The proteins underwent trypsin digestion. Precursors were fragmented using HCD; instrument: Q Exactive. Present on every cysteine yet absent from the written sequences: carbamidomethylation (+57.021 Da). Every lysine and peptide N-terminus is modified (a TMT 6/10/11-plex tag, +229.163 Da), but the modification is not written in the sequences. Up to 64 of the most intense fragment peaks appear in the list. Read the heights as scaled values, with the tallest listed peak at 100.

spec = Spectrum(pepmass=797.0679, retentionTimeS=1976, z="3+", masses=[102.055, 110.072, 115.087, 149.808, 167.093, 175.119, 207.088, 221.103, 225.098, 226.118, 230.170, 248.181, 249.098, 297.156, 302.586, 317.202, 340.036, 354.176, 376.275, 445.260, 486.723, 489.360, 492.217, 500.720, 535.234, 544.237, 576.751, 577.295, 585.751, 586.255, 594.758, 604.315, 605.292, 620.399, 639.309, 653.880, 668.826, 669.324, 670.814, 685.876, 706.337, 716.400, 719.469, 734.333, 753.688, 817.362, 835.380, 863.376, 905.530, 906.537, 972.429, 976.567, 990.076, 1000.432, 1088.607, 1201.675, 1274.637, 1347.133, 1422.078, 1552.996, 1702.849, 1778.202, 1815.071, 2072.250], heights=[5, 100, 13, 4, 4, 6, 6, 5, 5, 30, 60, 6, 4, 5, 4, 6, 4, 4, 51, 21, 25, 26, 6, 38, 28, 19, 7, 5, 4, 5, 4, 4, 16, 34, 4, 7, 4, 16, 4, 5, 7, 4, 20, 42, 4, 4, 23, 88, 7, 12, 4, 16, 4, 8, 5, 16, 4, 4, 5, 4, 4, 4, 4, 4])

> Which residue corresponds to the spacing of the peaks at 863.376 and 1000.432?
The interval measures 137.056 and matches histidine (H), residue mass 137.059.

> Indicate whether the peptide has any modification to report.
Modifications to report: none.

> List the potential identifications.
SGACEEHSTPQAGEVMLK
Estimated confidence: very strong, 99%
Lower-ranked matches: none found

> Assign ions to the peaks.
y1	376.275
y2	489.360
y3	620.399
y4	719.469
y6	905.530
y7	976.567
y9	1201.675
b1	317.202
b3	445.260
b4	605.292
b5	734.333
b6	863.376
b7	1000.432
b7^2+	500.720
b8^2+	544.237
b9^2+	594.758
b8-18^2+	535.234
b9-18^2+	585.751
a4	577.295
a5	706.337
a6	835.380
int HS-18	207.088
int HS	225.098
int PQ	226.118
int PQA	297.156
int PQAG	354.176
Imm-E	102.055
Imm-H	110.072
tag ion	230.170
b9-18^2+ M+1	586.255